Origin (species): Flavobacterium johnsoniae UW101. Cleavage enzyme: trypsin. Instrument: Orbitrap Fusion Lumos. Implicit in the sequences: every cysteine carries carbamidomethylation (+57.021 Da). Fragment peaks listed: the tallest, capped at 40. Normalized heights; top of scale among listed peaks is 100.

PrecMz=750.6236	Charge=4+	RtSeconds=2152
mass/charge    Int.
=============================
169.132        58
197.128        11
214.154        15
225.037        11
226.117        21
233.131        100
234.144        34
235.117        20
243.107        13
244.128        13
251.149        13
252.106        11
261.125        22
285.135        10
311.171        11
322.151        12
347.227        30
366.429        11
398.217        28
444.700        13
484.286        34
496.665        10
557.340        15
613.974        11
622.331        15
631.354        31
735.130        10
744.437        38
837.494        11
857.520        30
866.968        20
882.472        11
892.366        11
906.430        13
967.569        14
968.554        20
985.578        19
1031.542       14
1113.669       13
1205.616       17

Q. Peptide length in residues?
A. Peptide length = 25 residues.

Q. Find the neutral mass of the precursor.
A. A neutral mass of 2998.465 Da follows from (m/z − 1.00728) × 4.

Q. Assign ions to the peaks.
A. 234.144 [y2] | 347.227 [y3] | 484.286 [y4] | 631.354 [y5] | 744.437 [y6] | 857.520 [y7] | 985.578 [y8] | 1113.669 [y9] | 557.340 [y9^2] | 866.968 [y14^2] | 1031.542 [y17^2] | 1205.616 [y20^2] | 261.125 [b2] | 967.569 [y8-H2O] | 968.554 [y8-NH3] | 197.128 [b2-CH4SO] | 311.171 [b3-CH4SO] | 233.131 [a2] | 235.117 [internal PH] | 243.107 [internal NQ] | 244.128 [internal DK] | 251.149 [internal HL] | 252.106 [internal HN] | 285.135 [internal FH] | 322.151 [internal SPH] | 398.217 [internal LFH]

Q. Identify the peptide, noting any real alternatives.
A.
  M(+15.99)LNQSPHNSIEIDEFDKQILFHLSK (99%)

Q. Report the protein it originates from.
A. Response regulator receiver protein (Fjoh_0792, A5FLT8), residues 159 to 183.

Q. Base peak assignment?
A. m/z 233.131 is assigned as a2, that is, the first 2 residues (ML), charge 1+, minus CO.

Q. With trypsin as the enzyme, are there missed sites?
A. 1 missed, following K17.

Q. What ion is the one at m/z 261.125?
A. The ion at m/z 261.125 is b2, corresponding to the first 2 residues (ML), charge 1+.